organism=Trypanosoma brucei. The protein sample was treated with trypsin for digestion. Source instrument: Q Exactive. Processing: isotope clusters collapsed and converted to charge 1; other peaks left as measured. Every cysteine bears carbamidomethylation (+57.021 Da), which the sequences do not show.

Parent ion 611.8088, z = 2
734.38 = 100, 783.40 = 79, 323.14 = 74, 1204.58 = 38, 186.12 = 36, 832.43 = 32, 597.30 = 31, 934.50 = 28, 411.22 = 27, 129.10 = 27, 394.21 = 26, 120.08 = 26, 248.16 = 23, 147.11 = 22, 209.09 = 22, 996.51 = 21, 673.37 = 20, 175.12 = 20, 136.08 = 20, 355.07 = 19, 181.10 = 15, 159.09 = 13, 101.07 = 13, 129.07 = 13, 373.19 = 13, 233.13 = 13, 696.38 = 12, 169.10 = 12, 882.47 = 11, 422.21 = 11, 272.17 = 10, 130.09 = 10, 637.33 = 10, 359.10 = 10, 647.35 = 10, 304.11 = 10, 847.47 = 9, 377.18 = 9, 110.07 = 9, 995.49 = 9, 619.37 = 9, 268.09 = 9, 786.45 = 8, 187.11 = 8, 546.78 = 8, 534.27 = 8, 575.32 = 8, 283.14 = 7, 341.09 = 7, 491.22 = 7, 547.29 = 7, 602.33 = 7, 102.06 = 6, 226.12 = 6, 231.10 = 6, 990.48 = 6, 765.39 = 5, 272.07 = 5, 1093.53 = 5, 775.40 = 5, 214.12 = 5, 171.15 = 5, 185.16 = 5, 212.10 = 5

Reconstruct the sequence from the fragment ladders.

Neutral mass 1221.603 Da (precursor m/z 611.8088, 2+).

Starting from water plus a proton (19.018), the y series reads from the C-terminus:
y1 147.11: +128.09 = K
y2 248.16: +101.05 = T
y3 411.22: +163.06 = Y
y4 597.30: +186.08 = W
y5 696.38: +99.08 = V
y6 783.40: +87.02 = S
y7 882.47: +99.07 = V
y8 996.51: +114.04 = N
Step from the last y ion to MH+: 226.10 = perhaps E + P (order unknown)

These steps get as far as [226.10]NVSVWYTK, leaving the gaps open.

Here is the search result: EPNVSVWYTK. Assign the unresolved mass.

EP accounts for the 226.10 gap (calc. 226.095).
Calculated mass 1221.603 Da; observed 1221.603 Da.

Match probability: 99%
Annotated peaks: y1 at 147.11, y2 at 248.16, y3 at 411.22, y4 at 597.30, y5 at 696.38, y6 at 783.40, y7 at 882.47, y8 at 996.51, y9++ at 547.29, y1-H2O at 129.10, y1-NH3 at 130.09, y6-H2O at 765.39, b2-H2O at 209.09, b3-H2O at 323.14, b4-H2O at 422.21, a1 at 102.06, internal SVW at 373.19, imm Y at 136.08, imm W at 159.09